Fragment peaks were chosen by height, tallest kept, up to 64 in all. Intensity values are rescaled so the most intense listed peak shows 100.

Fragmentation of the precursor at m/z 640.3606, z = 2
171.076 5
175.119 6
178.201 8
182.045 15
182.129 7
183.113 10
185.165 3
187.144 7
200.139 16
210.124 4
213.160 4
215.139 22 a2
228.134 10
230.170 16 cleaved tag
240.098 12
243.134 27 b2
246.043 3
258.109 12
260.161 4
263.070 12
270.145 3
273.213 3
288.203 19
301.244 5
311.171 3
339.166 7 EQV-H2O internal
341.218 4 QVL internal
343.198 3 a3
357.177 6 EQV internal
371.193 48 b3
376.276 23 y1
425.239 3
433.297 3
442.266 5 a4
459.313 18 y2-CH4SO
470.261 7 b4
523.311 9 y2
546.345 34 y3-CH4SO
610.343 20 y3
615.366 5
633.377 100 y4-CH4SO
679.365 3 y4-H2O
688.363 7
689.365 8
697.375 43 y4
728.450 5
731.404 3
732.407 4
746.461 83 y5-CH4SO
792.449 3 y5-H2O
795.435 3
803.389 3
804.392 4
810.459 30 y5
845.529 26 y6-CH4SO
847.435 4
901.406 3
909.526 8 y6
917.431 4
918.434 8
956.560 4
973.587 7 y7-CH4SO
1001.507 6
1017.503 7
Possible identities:
1) LEQVLSSM(ox)K(tmt) | near certain, 99%
Elemental formula: C52[13C]4H99N12[15N]O18S
Theoretical neutral mass: 1278.7056 Da
Precursor mass error: +0.8 ppm
Intensity explained: 68%
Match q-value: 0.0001
Measured neutral mass: 1278.707 Da
Stretches of unproven order: L1-E2

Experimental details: Sample from Mus musculus. Conditions of this sample: run type: fraction series; material: liver; genotype: Hlcs floxed; time: 24 h fasted; tmt mix: eGFP-injected control and iCre-injected Hlcs liver knockout; fraction: 16. The proteins had been digested by trypsin. Instrument: Orbitrap Fusion Lumos, HCD.